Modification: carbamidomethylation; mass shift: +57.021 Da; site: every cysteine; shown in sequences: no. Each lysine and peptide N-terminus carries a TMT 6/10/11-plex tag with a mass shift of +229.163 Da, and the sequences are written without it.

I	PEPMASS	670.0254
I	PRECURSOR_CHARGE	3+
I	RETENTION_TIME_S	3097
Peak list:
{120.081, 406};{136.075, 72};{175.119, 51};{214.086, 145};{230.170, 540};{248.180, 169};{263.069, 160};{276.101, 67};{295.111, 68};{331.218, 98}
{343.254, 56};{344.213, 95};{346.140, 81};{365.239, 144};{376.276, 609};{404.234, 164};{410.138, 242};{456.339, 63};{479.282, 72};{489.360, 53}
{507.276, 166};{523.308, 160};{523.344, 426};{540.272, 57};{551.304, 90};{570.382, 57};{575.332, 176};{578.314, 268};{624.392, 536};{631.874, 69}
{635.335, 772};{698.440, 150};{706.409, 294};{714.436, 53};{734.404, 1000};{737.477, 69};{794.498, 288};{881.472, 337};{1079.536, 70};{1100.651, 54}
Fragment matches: imm(F) = 120.08, imm(Y) = 136.08, intact tag = 230.17, internal-M(ox)D = 263.07, internal-FM(ox) = 295.11, b1+ = 344.21, y1+ = 376.28, internal-FM(ox)D = 410.14, a2+ = 479.28, b2+ = 507.28, y2+ = 523.34, b3+ = 578.31, y3+ = 624.39, b4+ = 635.34, a5+ = 706.41, b5+ = 734.40, y4+ = 737.48, y5+ = 794.50, b6+ = 881.47, b8-CH4SO+ = 1079.54
Rank 1: NYAGVFM(ox)DAGLTFK (confidence 99%)
Mods: oxidation on M7; Mass error: +0.1 ppm; Cleavages seen: 11 of 13; Source protein: Complement C3 (C3, P01026); Position in protein: 633-646; Neutral mass: 2007.054 Da; Residues the ladder does not order: M7-A9

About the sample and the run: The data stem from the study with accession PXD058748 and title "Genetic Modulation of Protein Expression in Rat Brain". The sample derives from Rattus norvegicus. Proteolytic enzyme: trypsin. Peptides were fragmented with HCD and the spectra were recorded on Orbitrap Fusion.